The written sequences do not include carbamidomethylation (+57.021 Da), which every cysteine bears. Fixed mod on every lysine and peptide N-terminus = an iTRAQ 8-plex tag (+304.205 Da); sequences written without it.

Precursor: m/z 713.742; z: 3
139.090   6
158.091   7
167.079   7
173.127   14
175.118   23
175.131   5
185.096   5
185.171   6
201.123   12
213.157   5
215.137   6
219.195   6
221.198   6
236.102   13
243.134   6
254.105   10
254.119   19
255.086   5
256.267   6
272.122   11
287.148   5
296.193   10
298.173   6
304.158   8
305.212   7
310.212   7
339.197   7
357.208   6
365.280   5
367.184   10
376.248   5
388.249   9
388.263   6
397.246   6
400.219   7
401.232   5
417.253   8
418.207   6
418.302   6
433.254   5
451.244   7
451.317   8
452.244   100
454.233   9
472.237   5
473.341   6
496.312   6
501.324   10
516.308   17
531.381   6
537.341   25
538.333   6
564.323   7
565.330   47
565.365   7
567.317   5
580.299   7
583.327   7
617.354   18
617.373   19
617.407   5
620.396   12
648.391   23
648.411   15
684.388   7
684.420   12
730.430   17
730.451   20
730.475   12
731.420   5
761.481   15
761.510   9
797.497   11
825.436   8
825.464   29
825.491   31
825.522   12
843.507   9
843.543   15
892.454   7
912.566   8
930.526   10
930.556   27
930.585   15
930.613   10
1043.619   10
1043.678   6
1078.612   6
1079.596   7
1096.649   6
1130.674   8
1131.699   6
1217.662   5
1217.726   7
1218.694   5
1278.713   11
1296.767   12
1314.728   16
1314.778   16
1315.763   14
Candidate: M[+15.9949]IFIPSSISLLTVLER
Match probability: 99%
Modifications: oxidation on M1 | Calculated monoisotopic mass: 2138.2328 Da | Matched intensity: 43% | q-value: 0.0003 | Protein: Estradiol 17-beta-dehydrogenase 11 (HSD17B11, A0ABI7YRL8) | Location: 256-271 | Organism: Felis catus | Order not fixed by the main ion series: F3-I4, S7-I8
Annotated peaks: 452.244 [b1+]; 565.330 [b2+]; 825.491 [b4+]; 930.556 [y8+]; 537.341 [a2+]; 175.118 [y1+]; 730.451 [y6+]; 617.354 [y5+]; 516.308 [y4+]; 1314.778 [y12+]; 843.543 [y7+]; 761.481 [b4-CH4SO+]; 1296.767 [y12-H2O+]; 825.522 [y7-H2O+]; 1278.713 [b9-H2O+]; 272.122 [int. PSS]; 912.566 [y8-H2O+]; 304.158 [y2+]; 417.253 [y3+]; 1130.674 [y10+]; 1217.726 [y11+]; 158.091 [y1-NH3+]; 305.212 [whole tag]; 400.219 [y3-NH3+]; 357.208 [y6-NH3++]; 1078.612 [b7-H2O+]; 298.173 [int. IPS]; 472.237 [int. PSSIS]

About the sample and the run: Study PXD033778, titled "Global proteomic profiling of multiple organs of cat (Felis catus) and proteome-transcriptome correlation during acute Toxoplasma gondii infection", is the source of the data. Sample origin: Felis catus. Conditions of this sample: time: 7 days post-infection. Protein cleavage by trypsin. These spectra were measured on TripleTOF 5600.